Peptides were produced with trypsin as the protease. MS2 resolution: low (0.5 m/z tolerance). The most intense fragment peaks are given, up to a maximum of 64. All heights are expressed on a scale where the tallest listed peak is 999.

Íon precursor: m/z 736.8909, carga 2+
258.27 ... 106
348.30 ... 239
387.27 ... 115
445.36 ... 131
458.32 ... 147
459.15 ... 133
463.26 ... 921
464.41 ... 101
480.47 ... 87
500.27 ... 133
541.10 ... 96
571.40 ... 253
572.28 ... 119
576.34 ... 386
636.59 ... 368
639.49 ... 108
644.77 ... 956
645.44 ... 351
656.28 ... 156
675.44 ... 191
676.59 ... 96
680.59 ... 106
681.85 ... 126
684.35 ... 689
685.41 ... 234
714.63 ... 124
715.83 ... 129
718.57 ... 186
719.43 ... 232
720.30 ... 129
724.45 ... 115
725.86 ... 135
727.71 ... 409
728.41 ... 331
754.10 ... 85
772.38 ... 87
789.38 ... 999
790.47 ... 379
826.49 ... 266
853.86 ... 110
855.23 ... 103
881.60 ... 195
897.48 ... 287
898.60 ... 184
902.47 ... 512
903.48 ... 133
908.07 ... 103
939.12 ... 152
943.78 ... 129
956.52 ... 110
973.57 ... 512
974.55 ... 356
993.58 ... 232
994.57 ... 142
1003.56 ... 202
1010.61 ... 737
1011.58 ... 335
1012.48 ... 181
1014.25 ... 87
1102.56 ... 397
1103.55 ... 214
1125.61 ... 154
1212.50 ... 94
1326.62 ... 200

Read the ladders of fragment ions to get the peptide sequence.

The precursor m/z of 736.8909 at charge 2+ translates to a neutral mass of 1471.767 Da.

y series, C-terminal end first, starting from the mass of water plus a proton (19.018):
y? 348.30: +329.28 = a gap (residues unknown)
y? 463.26: +114.96 = D
y? 576.34: +113.08 = L/I
y? 675.44: +99.10 = V
y? 789.38: +113.94 = N
y? 902.47: +113.09 = L/I
y? 973.57: +71.10 = A
y? 1102.56: +128.99 = E
From the last y ion to the whole peptide (MH+): 370.21 = a gap (residues unknown)

b ions, from the N-terminus, starting at a proton (1.007):
b? 500.27: +499.26 = a gap (residues unknown)
b? 571.40: +71.13 = A
b? 684.35: +112.95 = L/I
b? 897.48: +213.13 = possibly G + R, or N + V
b? 1010.61: +113.13 = L/I
b? 1125.61: +115.00 = D
b? 1326.62: +201.01 = possibly N + S
From the last b ion to the whole peptide (MH+, less water): 128.14 = K/Q

Combined: [370.21]EALNVLD[201.01](K/Q). These steps give only the mass of each gap. Any L could be I.

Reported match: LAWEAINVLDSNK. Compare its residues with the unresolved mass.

Gap 370.21 -> LAW (370.200)
Gap 201.01 -> SN (201.075)
Its calculated mass is 1471.767 Da, and the precursor gives 1471.767.

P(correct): 0.99
Annotation:
789.38,y7
644.77,y11++
463.26,y4
1010.61,b9
684.35,b6
902.47,y8
973.57,y9
727.71,p-H2O++
1102.56,y10
576.34,y5
790.47,y7 M+1
974.55,y9 M+1
1011.58,b9 M+1
897.48,b8
571.40,b5
348.30,y3
685.41,b6 M+1
993.58,b9-NH3
1103.55,y10 M+1
1326.62,b12
675.44,y6
898.60,b8 M+1
1125.61,b10
994.57,b9-NH3 M+1
500.27,b4
903.48,y8 M+1
572.28,b5 M+1
956.52,y9-NH3
680.59,y12++
464.41,y4 M+1
676.59,y6 M+1
772.38,y7-NH3